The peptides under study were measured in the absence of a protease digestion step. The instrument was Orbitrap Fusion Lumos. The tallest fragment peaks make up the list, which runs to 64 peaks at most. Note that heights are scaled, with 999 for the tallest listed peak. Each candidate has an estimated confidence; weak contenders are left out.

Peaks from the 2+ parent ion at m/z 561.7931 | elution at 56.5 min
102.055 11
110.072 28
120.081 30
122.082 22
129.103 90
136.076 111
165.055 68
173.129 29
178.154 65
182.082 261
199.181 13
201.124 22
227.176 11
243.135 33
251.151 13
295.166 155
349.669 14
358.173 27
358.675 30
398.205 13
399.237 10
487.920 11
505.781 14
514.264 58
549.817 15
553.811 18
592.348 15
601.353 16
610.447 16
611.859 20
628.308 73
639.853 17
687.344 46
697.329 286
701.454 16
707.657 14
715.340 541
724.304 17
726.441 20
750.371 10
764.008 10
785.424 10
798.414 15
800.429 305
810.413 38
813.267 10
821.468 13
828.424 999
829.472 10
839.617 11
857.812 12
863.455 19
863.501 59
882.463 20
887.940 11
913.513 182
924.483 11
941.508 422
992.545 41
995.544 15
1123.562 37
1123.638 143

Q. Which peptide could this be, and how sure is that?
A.
1) RIEDNSLLY - 99%

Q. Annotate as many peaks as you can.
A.
828.424 b7
715.340 b6
941.508 b8
800.429 a7
697.329 b6-H2O
182.082 y1
913.513 a8
295.166 y2
136.076 immonium Y
628.308 b5
514.264 b4
687.344 a6
810.413 b7-H2O
243.135 internal-IE
173.129 internal-SL-CO
358.173 b6++
201.124 internal-SL
199.181 internal-LL-CO
227.176 internal-LL
924.483 b8-NH3
102.055 immonium E
399.237 b3

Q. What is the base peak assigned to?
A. Assignment for m/z 828.424: b7, i.e. the first 7 residues (RIEDNSL), charge 1+.